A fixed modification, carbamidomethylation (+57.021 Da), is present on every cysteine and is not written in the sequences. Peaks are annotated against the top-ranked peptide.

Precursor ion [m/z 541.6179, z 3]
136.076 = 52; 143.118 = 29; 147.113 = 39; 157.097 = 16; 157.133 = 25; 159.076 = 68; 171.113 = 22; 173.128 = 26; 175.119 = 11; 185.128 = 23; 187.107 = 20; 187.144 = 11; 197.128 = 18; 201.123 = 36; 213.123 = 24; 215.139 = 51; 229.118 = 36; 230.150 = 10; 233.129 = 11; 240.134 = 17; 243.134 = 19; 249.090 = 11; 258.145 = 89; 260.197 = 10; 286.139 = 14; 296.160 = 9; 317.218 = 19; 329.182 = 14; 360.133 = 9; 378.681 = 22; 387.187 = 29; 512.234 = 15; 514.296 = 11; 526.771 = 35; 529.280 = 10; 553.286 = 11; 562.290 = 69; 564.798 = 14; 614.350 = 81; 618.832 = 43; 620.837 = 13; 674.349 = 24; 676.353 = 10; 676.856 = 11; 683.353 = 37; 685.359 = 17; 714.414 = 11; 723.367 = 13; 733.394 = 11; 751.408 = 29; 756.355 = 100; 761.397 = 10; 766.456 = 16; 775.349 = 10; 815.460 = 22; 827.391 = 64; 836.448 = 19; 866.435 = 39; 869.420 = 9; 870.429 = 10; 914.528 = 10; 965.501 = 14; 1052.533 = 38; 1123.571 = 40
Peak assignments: 258.145 b3, 614.350 y6, 562.290 y11^2+, 159.076 b2, 215.139 internal EI-CO, 618.832 y12^2+, 1123.571 y11, 147.113 y1, 866.435 y8, 1052.533 y10, 683.353 y13^2+, 229.118 internal VE, 201.123 internal VE-CO, 526.771 y10^2+, 143.118 internal GL-CO, 387.187 b4, 751.408 y7, 157.133 internal IA-CO, 674.349 y13-H2O^2+, 185.128 internal IA, 171.113 internal GL, 187.107 internal SV, 243.134 internal EI, 317.218 y3, 240.134 b3-H2O, 157.097 internal GV, 965.501 y9, 286.139 internal GVE, 553.286 y11-H2O^2+, 733.394 y7-H2O, 260.197 y2, 761.397 y15^2+, 230.150 a3
Putative peptide: TGVEIASVDHPAEGLK
Confidence: 99%
Modifications: none | Formula: C70H115N19O25 | Calculated monoisotopic mass: 1621.8312 Da | Precursor mass error: +0.4 ppm | Share of listed intensity explained: 64% | Bond coverage: 13 of 15 | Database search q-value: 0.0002 | Measured neutral mass: 1621.832 Da | Order not shown by the fragments: P11-E13

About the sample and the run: The peptides result from digestion with trypsin. Instrument: Orbitrap Fusion; fragmentation: HCD.